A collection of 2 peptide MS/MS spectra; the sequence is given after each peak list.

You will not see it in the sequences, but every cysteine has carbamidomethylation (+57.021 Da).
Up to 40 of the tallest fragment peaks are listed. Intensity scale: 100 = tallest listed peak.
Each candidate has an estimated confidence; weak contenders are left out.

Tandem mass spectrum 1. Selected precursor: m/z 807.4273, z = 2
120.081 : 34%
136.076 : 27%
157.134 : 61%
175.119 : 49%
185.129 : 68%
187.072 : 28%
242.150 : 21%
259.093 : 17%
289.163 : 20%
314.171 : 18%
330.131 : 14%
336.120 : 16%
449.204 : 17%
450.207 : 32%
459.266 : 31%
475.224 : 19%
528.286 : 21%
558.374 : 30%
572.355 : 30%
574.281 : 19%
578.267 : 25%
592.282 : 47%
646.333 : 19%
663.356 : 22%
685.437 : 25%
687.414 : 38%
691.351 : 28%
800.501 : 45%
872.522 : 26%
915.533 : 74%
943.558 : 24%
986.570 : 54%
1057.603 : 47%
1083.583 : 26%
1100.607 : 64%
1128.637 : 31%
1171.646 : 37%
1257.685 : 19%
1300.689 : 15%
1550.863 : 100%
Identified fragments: 175.119 (y1) | 558.374 (y4) | 687.414 (y5) | 800.501 (y6) | 915.533 (y7) | 986.570 (y8) | 1100.607 (y9) | 1171.646 (y10) | 1300.689 (y11) | 185.129 (b2) | 314.171 (b3) | 1083.583 (y9-NH3) | 157.134 (a2) | 187.072 (int AD) | 259.093 (int EE) | 330.131 (int EEA)
Interpretation: ALEEANADLEVK(carb)IR (0.90)
Formula: C68H116N20O25
Bonds covered: 10 of 13

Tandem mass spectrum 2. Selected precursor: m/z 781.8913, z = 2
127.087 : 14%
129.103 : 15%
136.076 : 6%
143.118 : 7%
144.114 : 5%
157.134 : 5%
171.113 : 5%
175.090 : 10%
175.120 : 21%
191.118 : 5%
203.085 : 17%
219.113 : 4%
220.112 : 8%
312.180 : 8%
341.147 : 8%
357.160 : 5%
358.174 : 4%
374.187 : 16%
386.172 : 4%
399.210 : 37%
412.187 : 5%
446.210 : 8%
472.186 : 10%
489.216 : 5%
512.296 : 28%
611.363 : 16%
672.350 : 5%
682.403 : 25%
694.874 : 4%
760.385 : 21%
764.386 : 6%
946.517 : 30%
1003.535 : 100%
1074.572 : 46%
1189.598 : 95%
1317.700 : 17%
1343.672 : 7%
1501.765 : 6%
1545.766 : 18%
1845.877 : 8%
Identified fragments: 175.120 (y1) | 312.180 (y2) | 399.210 (y3) | 512.296 (y4) | 611.363 (y5) | 682.403 (y6) | 946.517 (y8) | 1003.535 (y9) | 1074.572 (y10) | 1189.598 (y11) | 203.085 (b2) | 374.187 (b3) | 489.216 (b4) | 1343.672 (y12-NH3) | 357.160 (b3-NH3) | 472.186 (b4-NH3) | 175.090 (a2) | 143.118 (int AV-CO) | 171.113 (int AV) | 358.174 (int AK(carb)D) | 136.076 (Y immonium)
Interpretation: MAK(carb)DAGYTAVISHR (0.85)
Formula: C66H107N21O21S
Bonds covered: 11 of 13

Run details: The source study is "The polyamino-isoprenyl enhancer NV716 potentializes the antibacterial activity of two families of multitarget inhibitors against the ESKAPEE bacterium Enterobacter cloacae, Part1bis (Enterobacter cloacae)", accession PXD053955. organism=Enterobacter cloacae. The proteins had been digested by trypsin. The data come from Q Exactive Plus. The peak lists were processed by MaxQuant, which moves fragments of known charge to their 1+ m/z.